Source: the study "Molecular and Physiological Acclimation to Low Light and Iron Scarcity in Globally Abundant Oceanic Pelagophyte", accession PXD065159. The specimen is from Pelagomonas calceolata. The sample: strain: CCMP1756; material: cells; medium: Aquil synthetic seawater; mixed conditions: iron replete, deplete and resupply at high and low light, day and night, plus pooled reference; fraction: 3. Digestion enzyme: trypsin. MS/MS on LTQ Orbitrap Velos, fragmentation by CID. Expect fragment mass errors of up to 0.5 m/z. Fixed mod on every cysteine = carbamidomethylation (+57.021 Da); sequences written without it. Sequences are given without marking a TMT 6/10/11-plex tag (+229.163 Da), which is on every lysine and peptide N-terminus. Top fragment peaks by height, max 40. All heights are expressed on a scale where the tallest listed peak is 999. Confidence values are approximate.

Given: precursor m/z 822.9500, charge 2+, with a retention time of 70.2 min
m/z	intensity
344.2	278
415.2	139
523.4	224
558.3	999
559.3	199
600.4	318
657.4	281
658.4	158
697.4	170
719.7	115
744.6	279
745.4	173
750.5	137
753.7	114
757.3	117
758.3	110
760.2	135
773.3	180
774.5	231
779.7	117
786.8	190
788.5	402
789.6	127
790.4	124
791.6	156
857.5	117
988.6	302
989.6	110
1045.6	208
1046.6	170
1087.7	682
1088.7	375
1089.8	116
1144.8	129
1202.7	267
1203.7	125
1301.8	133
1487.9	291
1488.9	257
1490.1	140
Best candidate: NVDVMQEVAAALR (prob. 99%)
Mods: only the fixed ones; Error: -0.8 ppm; Bond coverage: 6 of 12; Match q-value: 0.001; Order not fixed by the main ion series: Q6-E7, V8-R13
Fragment annotation:
b3 558.3
y10 1087.7
b5 788.5
y10 13C 1088.7
y6 600.4
y9 988.6
b4 657.4
b1 344.2
y11 1202.7
b7 1045.6
b3 13C 559.3
b7 13C 1046.6
b4 13C 658.4
a2 415.2
y12 1301.8
b5 13C 789.6
y11 13C 1203.7
y8 857.5
y9 13C 989.6